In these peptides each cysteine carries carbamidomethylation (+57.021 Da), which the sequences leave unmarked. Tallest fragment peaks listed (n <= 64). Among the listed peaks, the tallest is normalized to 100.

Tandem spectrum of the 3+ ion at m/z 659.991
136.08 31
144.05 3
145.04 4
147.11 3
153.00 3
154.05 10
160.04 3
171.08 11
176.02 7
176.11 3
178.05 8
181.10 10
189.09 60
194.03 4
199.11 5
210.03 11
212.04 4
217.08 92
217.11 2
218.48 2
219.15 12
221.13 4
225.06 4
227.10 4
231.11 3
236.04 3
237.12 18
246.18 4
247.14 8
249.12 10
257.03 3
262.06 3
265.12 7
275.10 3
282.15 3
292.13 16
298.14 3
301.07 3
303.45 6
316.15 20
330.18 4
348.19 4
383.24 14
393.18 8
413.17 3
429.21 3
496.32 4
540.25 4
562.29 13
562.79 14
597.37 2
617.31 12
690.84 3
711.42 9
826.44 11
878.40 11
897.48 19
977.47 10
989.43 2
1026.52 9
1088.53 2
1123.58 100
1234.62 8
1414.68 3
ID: SEVFTYQPEADNTLHVK
Match confidence: 99%
Formula: C88H132N22O30; Bond coverage: 12 of 16; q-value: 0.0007; Organism: Drosophila virilis; Observed mass: 1976.951 Da
Annotation: immonium Y at 136.08 | y1 at 147.11 | a2 at 189.09 | int(PE-CO) at 199.11 | b2 at 217.08 | int(VF-CO) at 219.15 | int(FT-CO) at 221.13 | int(PE) at 227.10 | int(FT-H2O) at 231.11 | int(TY-CO) at 237.12 | y2 at 246.18 | int(VF) at 247.14 | int(FT) at 249.12 | int(TY) at 265.12 | int(YQ) at 292.13 | b3-H2O at 298.14 | b3 at 316.15 | int(VFT-H2O) at 330.18 | int(VFT) at 348.19 | y3 at 383.24 | int(TYQ) at 393.18 | int(PEAD) at 413.17 | y4 at 496.32 | int(FTYQ) at 540.25 | y10++ at 562.29 | y10++ isotope at 562.79 | y5 at 597.37 | y11-H2O++ at 617.31 | y6 at 711.42 | y7 at 826.44 | y8 at 897.48 | y9 at 1026.52 | y10 at 1123.58

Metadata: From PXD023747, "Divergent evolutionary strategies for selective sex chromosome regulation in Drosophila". The sample was obtained from Drosophila virilis. Recorded for this sample: treatment: FLAG pull-down of MSL2vir-FLAG; extract: anti-FLAG affinity purification, on-bead tryptic digest. Protein cleavage by trypsin. Instrument: Q Exactive HF; fragmentation: HCD.